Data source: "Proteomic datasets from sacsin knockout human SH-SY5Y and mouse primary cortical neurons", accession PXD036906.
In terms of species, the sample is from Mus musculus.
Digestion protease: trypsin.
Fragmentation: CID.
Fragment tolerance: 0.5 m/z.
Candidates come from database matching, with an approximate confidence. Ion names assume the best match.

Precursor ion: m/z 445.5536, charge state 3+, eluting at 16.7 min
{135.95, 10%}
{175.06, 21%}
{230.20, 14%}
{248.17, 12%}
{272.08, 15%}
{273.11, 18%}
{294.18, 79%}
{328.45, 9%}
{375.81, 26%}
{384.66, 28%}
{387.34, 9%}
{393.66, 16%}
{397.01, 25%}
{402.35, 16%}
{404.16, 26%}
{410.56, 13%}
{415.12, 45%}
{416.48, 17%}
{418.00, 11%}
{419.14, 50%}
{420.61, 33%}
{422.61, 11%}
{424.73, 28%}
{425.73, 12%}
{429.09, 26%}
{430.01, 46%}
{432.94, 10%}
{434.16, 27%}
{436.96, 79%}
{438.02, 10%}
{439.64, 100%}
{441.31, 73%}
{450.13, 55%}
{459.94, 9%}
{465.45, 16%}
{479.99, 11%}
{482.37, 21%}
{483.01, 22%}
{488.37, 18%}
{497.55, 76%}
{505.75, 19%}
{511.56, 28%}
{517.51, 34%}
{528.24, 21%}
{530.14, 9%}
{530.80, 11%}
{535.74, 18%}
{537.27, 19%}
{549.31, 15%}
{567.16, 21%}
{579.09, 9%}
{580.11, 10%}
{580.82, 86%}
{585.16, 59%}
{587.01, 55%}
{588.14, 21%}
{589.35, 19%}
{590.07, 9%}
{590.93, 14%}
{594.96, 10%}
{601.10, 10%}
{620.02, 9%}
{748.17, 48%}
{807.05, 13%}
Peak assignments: y1 (175.06), y3 (450.13), y4 (587.01), y4++ (294.18), y5++ (375.81), y6 (807.05), y6++ (404.16), b2 (415.12), b3 (528.24), b4 (585.16), b5 (748.17), b8++ (580.82), b2-H2O (397.01), p-H2O+++ (439.64), imm(Y) (135.95), y4 iso1 (588.14)
Match: (tmt)-NALGYHC(cam)DR
Reliability: almost certain, 99%
Other possibilities: nothing close
Modifications: a TMT 6/10/11-plex tag on the N-terminus and carbamidomethylation on C7
Chemical formula: C53[13C]4H88N17[15N]O17S
Monoisotopic mass: 1333.6400 Da
Error: -0.8 ppm
Species: Mus musculus
Precursor neutral mass: 1333.639 Da